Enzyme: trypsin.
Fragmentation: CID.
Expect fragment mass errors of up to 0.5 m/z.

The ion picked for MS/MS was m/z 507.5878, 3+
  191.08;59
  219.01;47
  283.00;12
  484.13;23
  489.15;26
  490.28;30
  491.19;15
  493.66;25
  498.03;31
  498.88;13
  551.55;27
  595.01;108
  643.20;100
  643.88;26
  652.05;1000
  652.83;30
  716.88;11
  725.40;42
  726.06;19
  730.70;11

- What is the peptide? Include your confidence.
  AFNSDADRPWITK
Chance of being right: 99%
Runners-up: n/a

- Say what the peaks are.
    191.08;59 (a2+)
  219.01;47 (b2+)
  283.00;12 (unknown)
  484.13;23 (y12+++)
  489.15;26 (unknown)
  490.28;30 (unknown)
  491.19;15 (unknown)
  493.66;25 (y8++)
  498.03;31 (unknown)
  498.88;13 (unknown)
  551.55;27 (y9++)
  595.01;108 (y10++)
  643.20;100 (y11-H2O++ or y11-NH3++)
  643.88;26 (unknown)
  652.05;1000 (y11++)
  652.83;30 (unknown)
  716.88;11 (unknown)
  725.40;42 (y12++)
  726.06;19 (unknown)
  730.70;11 (unknown)